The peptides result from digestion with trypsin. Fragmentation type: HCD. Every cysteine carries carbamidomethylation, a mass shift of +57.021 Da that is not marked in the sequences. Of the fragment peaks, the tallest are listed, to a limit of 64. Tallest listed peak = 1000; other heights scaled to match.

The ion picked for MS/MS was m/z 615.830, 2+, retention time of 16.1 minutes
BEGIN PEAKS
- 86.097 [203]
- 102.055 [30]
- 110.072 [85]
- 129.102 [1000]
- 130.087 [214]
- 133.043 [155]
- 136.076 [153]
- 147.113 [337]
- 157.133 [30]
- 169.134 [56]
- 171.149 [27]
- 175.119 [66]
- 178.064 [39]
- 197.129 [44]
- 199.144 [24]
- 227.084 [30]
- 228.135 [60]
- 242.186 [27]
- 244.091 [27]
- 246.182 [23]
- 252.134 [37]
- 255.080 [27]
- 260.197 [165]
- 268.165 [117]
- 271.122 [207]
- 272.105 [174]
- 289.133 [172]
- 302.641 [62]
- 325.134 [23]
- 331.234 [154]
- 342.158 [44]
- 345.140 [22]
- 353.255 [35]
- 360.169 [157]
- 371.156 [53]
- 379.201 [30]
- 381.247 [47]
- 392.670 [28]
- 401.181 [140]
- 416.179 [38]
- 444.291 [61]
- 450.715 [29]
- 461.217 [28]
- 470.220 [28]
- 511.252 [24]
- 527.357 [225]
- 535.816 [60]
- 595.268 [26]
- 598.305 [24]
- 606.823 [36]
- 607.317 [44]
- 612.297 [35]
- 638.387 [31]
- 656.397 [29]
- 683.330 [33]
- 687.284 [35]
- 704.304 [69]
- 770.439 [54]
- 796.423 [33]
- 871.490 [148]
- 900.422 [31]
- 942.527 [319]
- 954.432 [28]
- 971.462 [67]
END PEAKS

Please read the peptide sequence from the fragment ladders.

Neutral mass 1229.645 Da (precursor m/z 615.830, 2+).

Series: y; read from: C-terminus; start: water plus a proton (19.018):
y1 147.113: +128.095 = K
y2 260.197: +113.084 = L/I
y3 331.234: +71.037 = A
y5 527.357: +196.123 = a gap that fits P + V (order open)
y6 656.397: +129.040 = E
y7 770.439: +114.042 = N
y8 871.490: +101.051 = T
y9 942.527: +71.037 = A
Taking the last y ion from MH+ leaves 288.13 = a gap that fits C(+57.02) + K (order open)

The b ladder begins at 1.007 (a proton) and is read from the N-terminus:
b2 289.133: +288.126 = a gap that fits C(+57.02) + K (order open)
b3 360.169: +71.036 = A
b4 461.217: +101.048 = T
b6 704.304: +243.087 = a gap that fits D + Q, or E + N, or G + W (order open)
b8 900.422: +196.118 = a gap that fits P + V (order open)
b9 971.462: +71.040 = A
Taking water and the last b ion from MH+ leaves 241.18 = a gap that fits K + L/I (order open)

Partial sequence: [288.126 Da]ATNE[196.118 Da]ALK. Read L as L or I.

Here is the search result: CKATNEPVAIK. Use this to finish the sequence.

- C(cam)K: calculated 288.126, observed 288.126
- PV: calculated 196.121, observed 196.118
The peptide's calculated mass is 1229.644 Da.

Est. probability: 0.99
Ions assigned: 86.097 Imm-L/I, 102.055 Imm-E, 129.102 y1-H2O, 130.087 y1-NH3, 133.043 a1, 147.113 y1, 169.134 internal PV-CO, 197.129 internal PV, 242.186 y2-H2O, 244.091 internal NE, 260.197 y2, 268.165 internal PVA, 271.122 b2-H2O, 272.105 b2-NH3, 289.133 b2, 331.234 y3, 342.158 b3-H2O, 345.140 internal TNE, 360.169 b3, 381.247 internal PVAI, 392.670 b7-NH3²⁺, 401.181 b7²⁺, 416.179 internal ATNE, 450.715 b8²⁺, 461.217 b4, 527.357 y5, 535.816 y10²⁺, 606.823 precursor-H2O²⁺, 607.317 precursor-NH3²⁺, 638.387 y6-H2O, 656.397 y6, 704.304 b6, 770.439 y7, 871.490 y8, 900.422 b8, 942.527 y9, 954.432 b9-NH3, 971.462 b9